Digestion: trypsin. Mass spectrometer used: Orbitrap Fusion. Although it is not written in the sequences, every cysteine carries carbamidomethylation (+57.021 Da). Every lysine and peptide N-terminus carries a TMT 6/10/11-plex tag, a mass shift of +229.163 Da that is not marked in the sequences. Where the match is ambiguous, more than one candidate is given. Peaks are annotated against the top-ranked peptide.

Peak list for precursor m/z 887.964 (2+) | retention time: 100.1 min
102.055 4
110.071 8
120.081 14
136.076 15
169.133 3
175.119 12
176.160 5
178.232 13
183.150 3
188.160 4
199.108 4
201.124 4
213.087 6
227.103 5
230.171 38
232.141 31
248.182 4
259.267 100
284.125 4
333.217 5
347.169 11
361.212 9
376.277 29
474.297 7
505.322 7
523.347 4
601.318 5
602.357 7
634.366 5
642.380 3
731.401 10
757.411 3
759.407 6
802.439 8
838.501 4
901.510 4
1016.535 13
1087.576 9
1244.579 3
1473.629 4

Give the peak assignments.
- 175.119: y1
- 232.141: y2
- 347.169: y3
- 759.407: y7
- 361.212: b1
- 474.297: b2
- 602.357: b3
- 731.401: b4
- 802.439: b5
- 901.510: b6
- 1016.535: b7
- 1087.576: b8
- 333.217: a1
- 102.055: immonium E
- 230.171: whole tag

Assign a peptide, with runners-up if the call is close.
MLQEAVDALIDN(deam)GR - 99%

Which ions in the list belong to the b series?
b1, b2, b3, b4, b5, b6, b7 and b8.